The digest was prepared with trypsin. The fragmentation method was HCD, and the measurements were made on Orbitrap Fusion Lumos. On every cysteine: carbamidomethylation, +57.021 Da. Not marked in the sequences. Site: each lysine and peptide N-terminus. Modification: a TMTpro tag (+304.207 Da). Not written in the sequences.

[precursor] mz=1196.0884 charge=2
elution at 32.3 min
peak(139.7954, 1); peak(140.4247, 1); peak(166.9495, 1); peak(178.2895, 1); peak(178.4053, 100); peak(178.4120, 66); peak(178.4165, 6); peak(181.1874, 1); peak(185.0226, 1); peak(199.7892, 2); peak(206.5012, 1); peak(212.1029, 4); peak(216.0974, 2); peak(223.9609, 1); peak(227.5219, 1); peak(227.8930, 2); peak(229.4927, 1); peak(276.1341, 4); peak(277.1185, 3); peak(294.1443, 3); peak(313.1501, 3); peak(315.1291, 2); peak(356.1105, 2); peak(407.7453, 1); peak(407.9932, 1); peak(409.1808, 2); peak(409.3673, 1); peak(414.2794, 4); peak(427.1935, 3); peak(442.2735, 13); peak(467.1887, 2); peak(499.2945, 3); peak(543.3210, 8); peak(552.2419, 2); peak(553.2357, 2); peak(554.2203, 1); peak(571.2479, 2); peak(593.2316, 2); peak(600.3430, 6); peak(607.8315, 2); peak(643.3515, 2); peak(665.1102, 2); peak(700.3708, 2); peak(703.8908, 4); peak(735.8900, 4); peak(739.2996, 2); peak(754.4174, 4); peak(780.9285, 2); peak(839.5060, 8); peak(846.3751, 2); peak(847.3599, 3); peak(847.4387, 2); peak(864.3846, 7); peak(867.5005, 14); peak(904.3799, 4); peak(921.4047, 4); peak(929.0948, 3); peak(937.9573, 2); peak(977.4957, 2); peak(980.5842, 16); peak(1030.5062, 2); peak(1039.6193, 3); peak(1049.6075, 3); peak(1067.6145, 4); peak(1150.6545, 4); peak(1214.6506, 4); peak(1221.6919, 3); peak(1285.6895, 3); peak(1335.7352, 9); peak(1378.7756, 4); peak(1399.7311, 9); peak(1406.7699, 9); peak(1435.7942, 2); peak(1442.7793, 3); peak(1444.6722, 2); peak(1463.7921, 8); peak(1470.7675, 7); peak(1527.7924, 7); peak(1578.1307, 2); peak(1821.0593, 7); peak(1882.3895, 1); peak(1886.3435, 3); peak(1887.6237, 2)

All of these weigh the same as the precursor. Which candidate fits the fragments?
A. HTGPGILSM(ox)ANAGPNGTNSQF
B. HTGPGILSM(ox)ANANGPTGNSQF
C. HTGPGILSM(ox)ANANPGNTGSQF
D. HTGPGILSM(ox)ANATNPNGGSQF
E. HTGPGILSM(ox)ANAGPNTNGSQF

Option: E; peptide: HTGPGILSM(ox)ANAGPNTNGSQF.

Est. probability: 0.99
Annotation: {"212.1029": "int(GPG)", "276.1341": "y2-H2O", "277.1185": "y2-NH3", "294.1443": "y2", "313.1501": "int(PNT)", "414.2794": "a1", "427.1935": "int(PNTN)", "442.2735": "b1", "543.3210": "b2", "552.2419": "y5", "571.2479": "int(PNTNGS)", "600.3430": "b3", "643.3515": "b10^2+", "700.3708": "b11^2+", "735.8900": "b12^2+", "754.4174": "b5", "839.5060": "a6", "846.3751": "y8-H2O", "847.3599": "y8-NH3", "864.3846": "y8", "867.5005": "b6", "904.3799": "y9-NH3", "921.4047": "y9", "977.4957": "b17^2+", "980.5842": "b7", "1039.6193": "a8", "1049.6075": "b8-H2O", "1067.6145": "b8", "1150.6545": "b9-CH4SO", "1214.6506": "b9", "1221.6919": "b10-CH4SO", "1285.6895": "b10", "1335.7352": "b11-CH4SO", "1399.7311": "b11", "1406.7699": "b12-CH4SO", "1442.7793": "a12", "1463.7921": "b13-CH4SO", "1470.7675": "b12", "1527.7924": "b13"}